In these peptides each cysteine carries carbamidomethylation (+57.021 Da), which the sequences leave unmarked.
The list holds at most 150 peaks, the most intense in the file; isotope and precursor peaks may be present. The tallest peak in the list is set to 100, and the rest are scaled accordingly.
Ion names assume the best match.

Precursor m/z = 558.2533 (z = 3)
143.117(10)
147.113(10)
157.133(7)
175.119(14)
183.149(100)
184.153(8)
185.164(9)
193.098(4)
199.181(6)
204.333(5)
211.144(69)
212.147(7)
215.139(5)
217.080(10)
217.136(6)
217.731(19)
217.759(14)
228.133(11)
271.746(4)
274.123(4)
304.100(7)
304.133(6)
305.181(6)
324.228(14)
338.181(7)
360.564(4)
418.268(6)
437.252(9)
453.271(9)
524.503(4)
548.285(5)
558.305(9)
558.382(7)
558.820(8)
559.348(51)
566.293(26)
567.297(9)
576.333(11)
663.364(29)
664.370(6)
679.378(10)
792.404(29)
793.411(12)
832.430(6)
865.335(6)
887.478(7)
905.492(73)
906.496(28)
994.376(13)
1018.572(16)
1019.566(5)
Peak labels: y_1 at 175.119, a_2 at 217.080, y_2 at 338.181, y_3 at 437.252, y_4-H2O at 548.285, y_4 at 566.293, y_4 isotope at 567.297, y_5 at 679.378, b_7 at 865.335, b_8 at 994.376
Match: DEGRYDEEIEVYR
Assignment confidence: 0.99
Runners-up: none found
Mass error: +0.3 ppm
Share of listed intensity explained: 14%
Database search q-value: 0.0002
Source protein: Transmembrane protein 201 (TMEM201, Q32PF0)
Organism: Bos taurus
Neutral mass: 1671.738 Da

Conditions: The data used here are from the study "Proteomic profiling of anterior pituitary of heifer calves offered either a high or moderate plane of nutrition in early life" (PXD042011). The sample is from Bos taurus. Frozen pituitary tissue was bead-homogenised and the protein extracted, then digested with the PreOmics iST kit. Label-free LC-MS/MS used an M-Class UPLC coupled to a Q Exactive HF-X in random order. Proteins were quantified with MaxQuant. Experimental condition: material: anterior pituitary; time: 21 weeks of age. Cleaved with trypsin. Fragment ions were generated by HCD.